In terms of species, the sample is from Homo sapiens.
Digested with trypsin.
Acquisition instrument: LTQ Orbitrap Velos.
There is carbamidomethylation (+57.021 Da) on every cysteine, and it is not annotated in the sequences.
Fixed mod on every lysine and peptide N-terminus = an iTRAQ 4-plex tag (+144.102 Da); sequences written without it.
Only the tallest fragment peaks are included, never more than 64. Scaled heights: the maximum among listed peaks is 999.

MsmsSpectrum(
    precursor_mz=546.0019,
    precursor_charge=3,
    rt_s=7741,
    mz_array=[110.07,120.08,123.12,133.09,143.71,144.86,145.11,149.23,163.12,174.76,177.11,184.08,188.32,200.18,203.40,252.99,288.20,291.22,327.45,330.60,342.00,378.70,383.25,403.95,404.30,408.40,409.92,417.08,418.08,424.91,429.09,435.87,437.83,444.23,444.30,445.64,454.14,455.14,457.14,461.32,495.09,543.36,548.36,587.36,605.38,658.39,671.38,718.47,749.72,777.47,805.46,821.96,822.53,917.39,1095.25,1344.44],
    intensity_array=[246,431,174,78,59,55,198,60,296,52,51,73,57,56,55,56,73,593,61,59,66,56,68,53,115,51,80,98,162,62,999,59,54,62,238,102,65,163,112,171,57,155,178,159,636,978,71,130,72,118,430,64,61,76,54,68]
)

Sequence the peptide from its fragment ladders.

Precursor (3+) at m/z 546.0019: neutral mass 1634.984 Da.

Start at 19.018 (water plus a proton) and follow the y series from the C-terminus:
y1 291.22: +272.20 = K(+144.10)
y2 404.30: +113.08 = L/I
y3 461.32: +57.02 = G
y4 548.36: +87.04 = S
y5 605.38: +57.02 = G
y6 718.47: +113.09 = L/I
Step from the last y ion to MH+: 917.52 = a gap of unknown composition

In the b series, reading runs from the N-terminus and begins at a proton (1.007):
b? 444.30: +443.29 = a gap of unknown composition
b? 543.36: +99.06 = V
b? 658.39: +115.03 = D
b? 805.46: +147.07 = F

Given the precursor mass, the b ion at 805.46 and the y ion at 718.47 break bonds that are 113.07 apart: L/I

Sequence with mass gaps: <443.29>VDFLLGSGLK. Read L as L or I.

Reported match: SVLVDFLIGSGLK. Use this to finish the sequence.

Gap 443.29 -> [iTRAQ4plex]-SVL (443.287)
Whole peptide: calculated 1634.985 Da, measured 1634.984.

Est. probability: 0.99
Explained peaks: 120.08 is imm(F) | 145.11 is whole tag | 291.22 is y1 | 404.30 is y2 | 444.30 is b3 | 461.32 is y3 | 543.36 is b4 | 548.36 is y4 | 587.36 is y5-H2O | 605.38 is y5 | 658.39 is b5 | 718.47 is y6 | 777.47 is a6 | 805.46 is b6